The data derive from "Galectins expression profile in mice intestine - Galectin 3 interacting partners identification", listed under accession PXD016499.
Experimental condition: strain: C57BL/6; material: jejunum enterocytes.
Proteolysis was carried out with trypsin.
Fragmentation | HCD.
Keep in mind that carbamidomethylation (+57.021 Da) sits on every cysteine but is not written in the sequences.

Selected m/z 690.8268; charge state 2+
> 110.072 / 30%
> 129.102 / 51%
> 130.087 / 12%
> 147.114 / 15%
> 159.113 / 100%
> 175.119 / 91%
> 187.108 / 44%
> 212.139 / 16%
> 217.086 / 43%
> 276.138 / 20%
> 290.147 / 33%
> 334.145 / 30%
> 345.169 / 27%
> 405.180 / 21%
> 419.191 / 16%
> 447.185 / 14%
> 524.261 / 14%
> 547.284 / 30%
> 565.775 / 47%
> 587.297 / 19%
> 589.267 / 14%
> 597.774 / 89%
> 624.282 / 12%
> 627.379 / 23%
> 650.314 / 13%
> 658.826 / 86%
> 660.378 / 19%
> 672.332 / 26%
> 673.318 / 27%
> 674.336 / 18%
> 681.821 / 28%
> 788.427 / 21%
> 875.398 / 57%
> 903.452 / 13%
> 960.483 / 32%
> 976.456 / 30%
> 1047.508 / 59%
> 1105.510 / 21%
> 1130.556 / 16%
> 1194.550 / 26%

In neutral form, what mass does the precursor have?
Result 1379.639 Da; calc: (m/z − 1.00728) × 2.

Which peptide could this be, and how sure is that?
SVM(+15.99)SGDQLKEDR - 99%

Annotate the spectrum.
a2 at 159.113; y1 at 175.119; b2 at 187.108; y2 at 290.147; b3 at 334.145; y3 at 419.191; y9++ at 524.261; y4 at 547.284; y10-CH4SO++ at 565.775; y10-NH3++ at 589.267; y10++ at 597.774; precursor-CH4SO++ at 658.826; y5 at 660.378; precursor-H2O++ at 681.821; y6 at 788.427; y7 at 903.452; y8 at 960.483; y9 at 1047.508; y10 at 1194.550